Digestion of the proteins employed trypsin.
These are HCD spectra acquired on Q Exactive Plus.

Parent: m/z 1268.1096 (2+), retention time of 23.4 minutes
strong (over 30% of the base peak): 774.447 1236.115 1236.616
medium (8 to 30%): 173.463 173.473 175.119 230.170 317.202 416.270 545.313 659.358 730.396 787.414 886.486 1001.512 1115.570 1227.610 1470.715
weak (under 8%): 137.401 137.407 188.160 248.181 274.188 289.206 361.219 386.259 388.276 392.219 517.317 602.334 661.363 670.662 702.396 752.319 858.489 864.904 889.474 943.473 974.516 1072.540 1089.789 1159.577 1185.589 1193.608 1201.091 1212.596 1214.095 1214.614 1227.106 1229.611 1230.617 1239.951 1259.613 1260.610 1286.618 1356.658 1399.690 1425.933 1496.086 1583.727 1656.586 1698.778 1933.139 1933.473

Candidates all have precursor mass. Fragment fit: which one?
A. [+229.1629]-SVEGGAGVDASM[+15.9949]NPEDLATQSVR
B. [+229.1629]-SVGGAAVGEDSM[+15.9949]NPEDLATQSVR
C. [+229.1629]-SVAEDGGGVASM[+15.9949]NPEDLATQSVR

A, namely [+229.1629]-SVEGGAGVDASM[+15.9949]NPEDLATQSVR.

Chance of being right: 0.99
Fragment assignments: 175.119 y1, 230.170 tag ion, 274.188 y2, 289.206 a1, 317.202 b1, 361.219 y3, 388.276 a2, 416.270 b2, 517.317 a3, 545.313 b3, 602.334 b4, 659.358 b5, 661.363 y6, 702.396 a6, 730.396 b6, 774.447 y7, 787.414 b7, 858.489 a8, 886.486 b8, 889.474 y8, 1001.512 b9, 1072.540 b10, 1115.570 y10, 1159.577 b11, 1212.596 y11-NH3, 1229.611 y11, 1230.617 y11 M+1, 1236.115 p-CH4SO 2+, 1236.616 p-CH4SO 2+ M+1, 1356.658 b13-CH4SO, 1399.690 y13-CH4SO, 1470.715 y14-CH4SO